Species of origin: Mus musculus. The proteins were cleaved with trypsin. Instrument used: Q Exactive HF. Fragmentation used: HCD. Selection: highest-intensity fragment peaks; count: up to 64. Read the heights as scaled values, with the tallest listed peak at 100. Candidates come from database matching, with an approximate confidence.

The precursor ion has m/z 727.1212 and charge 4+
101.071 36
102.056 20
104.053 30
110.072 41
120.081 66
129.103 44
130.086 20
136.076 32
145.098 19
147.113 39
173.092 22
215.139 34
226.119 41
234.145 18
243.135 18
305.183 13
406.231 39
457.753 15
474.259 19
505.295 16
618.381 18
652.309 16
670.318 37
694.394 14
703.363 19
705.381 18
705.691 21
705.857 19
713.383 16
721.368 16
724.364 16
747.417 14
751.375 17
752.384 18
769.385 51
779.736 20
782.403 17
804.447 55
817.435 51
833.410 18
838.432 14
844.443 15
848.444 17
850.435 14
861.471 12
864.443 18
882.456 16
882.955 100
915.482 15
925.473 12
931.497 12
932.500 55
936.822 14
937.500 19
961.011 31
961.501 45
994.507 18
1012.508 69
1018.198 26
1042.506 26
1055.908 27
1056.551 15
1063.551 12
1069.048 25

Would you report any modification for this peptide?
No reportable modification.

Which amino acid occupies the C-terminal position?
Residue: lysine (K).

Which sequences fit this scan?
TAGPQSQVLCGVMMDRSLVQGELVTASK, probability 99%

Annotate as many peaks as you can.
101.071 -> imm. Q, 102.056 -> imm. E, 104.053 -> imm. M, 129.103 -> y1-H2O, 130.086 -> y1-NH3, 145.098 -> a2, 147.113 -> y1, 173.092 -> b2, 215.139 -> internal-EL-CO, 226.119 -> internal-PQ, 234.145 -> y2, 243.135 -> internal-EL, 305.183 -> y3, 406.231 -> y4, 457.753 -> y9-H2O(2+), 505.295 -> y5, 618.381 -> y6, 652.309 -> b7-H2O, 670.318 -> b7, 694.394 -> y13(2+), 747.417 -> y7, 751.375 -> b8-H2O, 769.385 -> b8, 804.447 -> y8, 817.435 -> y15(2+), 882.456 -> b9, 882.955 -> y16(2+), 915.482 -> y9-NH3, 932.500 -> y9, 961.011 -> y18(2+), 1012.508 -> y19(2+), 1042.506 -> b11, 1069.048 -> y20(2+)

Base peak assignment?
Peak at m/z 882.955, assigned y16(2+): the last 16 residues (MMDRSLVQGELVTASK), charge 2+.

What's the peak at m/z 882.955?
You are looking at y16(2+) at m/z 882.955, which corresponds to the last 16 residues (MMDRSLVQGELVTASK), charge 2+.

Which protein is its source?
Alpha-adducin (Add1, Q9QYC0), residues 516 to 543.

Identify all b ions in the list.
b2, b7, b8, b9 and b11.